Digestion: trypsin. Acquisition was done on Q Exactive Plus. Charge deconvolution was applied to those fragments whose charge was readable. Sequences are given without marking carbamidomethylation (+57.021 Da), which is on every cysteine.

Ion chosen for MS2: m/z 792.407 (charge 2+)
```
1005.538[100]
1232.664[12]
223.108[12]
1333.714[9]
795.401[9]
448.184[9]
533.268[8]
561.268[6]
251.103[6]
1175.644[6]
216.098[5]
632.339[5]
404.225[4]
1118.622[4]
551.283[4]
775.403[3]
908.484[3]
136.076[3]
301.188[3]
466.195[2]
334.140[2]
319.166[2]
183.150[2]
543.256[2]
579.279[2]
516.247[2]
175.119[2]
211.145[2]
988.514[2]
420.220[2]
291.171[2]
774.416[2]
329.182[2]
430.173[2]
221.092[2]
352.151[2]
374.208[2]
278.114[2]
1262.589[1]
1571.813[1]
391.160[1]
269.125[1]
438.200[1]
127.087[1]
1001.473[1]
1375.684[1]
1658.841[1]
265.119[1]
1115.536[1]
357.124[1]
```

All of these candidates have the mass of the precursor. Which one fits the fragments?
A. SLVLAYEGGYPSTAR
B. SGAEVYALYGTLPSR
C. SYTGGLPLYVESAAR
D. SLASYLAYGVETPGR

C; SYTGGLPLYVESAAR. b and y ion matches: 1 for A, 2 for B, 15 for C and 1 for D.

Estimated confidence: high
Marked peaks: y(1)+ (175.119), y(4)+ (404.225), y(5)+ (533.268), y(6)+ (632.339), y(7)+ (795.401), y(8)+ (908.484), y(9)+ (1005.538), y(10)+ (1118.622), y(11)+ (1175.644), y(12)+ (1232.664), y(13)+ (1333.714), b(2)+ (251.103), b(3)+ (352.151), b(5)+ (466.195), b(6)+ (579.279), y(5)-NH3+ (516.247), y(9)-NH3+ (988.514), b(3)-H2O+ (334.140), b(4)-H2O+ (391.160), b(5)-H2O+ (448.184), b(6)-H2O+ (561.268), a(2)+ (223.108), a(5)+ (438.200), a(6)+ (551.283), int(LP-CO) (183.150), int(LP) (211.145), int(TGG) (216.098), int(YT) (265.119), int(TGGL) (329.182), int(PLY) (374.208), imm Y (136.076)